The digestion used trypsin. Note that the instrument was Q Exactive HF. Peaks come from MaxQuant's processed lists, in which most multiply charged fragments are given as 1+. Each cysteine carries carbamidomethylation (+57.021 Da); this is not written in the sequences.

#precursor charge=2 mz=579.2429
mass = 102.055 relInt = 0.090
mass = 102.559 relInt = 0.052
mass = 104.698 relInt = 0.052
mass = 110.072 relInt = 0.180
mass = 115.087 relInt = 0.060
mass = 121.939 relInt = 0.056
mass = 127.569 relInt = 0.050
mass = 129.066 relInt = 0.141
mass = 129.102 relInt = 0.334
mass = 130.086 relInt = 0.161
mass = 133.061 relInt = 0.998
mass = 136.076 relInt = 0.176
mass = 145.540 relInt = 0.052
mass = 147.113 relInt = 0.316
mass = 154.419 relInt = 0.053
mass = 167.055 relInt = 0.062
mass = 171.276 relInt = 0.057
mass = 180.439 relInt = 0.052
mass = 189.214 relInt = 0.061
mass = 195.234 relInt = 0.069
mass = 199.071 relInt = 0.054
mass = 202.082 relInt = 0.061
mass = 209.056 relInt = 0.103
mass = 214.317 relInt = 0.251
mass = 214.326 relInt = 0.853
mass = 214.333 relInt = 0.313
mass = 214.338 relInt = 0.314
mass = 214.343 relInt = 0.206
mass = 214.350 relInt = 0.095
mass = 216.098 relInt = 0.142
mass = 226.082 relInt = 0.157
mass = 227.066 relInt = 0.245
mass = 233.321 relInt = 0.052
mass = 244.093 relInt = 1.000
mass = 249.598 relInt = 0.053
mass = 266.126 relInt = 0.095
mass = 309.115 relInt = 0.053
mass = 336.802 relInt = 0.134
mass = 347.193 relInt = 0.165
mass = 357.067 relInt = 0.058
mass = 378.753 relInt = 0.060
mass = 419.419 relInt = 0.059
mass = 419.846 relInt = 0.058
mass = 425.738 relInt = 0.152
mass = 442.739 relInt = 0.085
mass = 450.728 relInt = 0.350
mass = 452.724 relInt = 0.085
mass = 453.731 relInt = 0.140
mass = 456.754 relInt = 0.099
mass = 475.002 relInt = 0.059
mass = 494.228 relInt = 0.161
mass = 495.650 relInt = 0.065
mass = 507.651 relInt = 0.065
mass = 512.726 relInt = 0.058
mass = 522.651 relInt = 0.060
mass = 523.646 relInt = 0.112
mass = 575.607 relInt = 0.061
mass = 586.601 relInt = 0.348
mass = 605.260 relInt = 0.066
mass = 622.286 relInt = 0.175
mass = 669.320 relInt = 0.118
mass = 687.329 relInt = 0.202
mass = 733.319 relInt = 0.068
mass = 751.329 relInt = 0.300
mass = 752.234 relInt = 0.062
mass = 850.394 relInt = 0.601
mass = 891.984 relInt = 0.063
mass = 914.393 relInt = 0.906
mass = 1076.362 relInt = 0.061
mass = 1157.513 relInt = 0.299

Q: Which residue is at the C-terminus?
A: The residue is lysine (K).

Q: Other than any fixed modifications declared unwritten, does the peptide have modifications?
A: Yes. Modification(s): oxidation on M6.

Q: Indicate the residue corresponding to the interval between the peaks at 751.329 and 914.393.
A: Gap 163.064: tyrosine (Y), residue mass 163.063.

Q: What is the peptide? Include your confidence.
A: {"DQYEQM[Oxidation]AEK": 0.99}

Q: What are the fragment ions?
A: b2 at 244.093, y7 at 914.393, y7-CH4SO at 850.394, y1-H2O at 129.102, y1 at 147.113, y6 at 751.329, b2-NH3 at 227.066, y6-CH4SO at 687.329, Y immonium at 136.076, y5 at 622.286, y3 at 347.193, y1-NH3 at 130.086, y4 at 494.228, b2-H2O at 226.082, a2 at 216.098, E immonium at 102.055, y6-H2O at 733.319, y5-NH3 at 605.260, y8-H2O^2+ at 512.726

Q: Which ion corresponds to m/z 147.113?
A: That's y1 at m/z 147.113, in other words the last residue (K), charge 1+.

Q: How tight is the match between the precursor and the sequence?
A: The error is +0.5 ppm, given a calculated m/z of 579.2426.

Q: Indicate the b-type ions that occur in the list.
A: b2.

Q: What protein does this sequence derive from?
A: Keratin, type I cytoskeletal 16 (KRT16, P08779), residues 291 to 299.